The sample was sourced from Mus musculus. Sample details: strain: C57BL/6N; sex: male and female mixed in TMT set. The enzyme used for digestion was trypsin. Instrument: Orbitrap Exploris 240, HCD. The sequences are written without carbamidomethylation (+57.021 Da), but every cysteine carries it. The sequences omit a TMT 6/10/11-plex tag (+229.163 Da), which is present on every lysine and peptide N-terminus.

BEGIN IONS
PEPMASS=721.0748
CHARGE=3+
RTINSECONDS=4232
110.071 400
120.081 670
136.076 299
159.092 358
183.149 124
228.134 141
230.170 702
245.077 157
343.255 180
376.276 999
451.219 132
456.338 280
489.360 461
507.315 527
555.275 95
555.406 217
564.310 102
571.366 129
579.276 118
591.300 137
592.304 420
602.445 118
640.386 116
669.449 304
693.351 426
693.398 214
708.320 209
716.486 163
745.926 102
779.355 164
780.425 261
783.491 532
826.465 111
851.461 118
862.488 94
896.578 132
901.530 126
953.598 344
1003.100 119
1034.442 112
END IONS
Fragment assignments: 159.092 immonium W | 228.134 internal NL | 230.170 cleaved tag | 245.077 internal DE | 343.255 b1 | 376.276 y1 | 456.338 b2 | 507.315 y2 | 555.406 b3 | 669.449 b4 | 693.398 y3 | 780.425 y4 | 783.491 b5 | 851.461 y5 | 896.578 b6 | 953.598 b7
Proposed peptides:
1) IIVNNLGIDEASWMK (99%)
Modified residues: only the fixed ones; Elemental formula: C92[13C]8H163N21[15N]2O27S; Mass error: +0.3 ppm; Bonds covered: 12 of 14; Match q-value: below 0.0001; From protein: Ryanodine receptor 1 (Ryr1, E9PZQ0); Protein positions: 3323-3337; Protein's organism: Mus musculus; Observed mass: 2160.203 Da; Order not fixed by the main ion series: I8-E10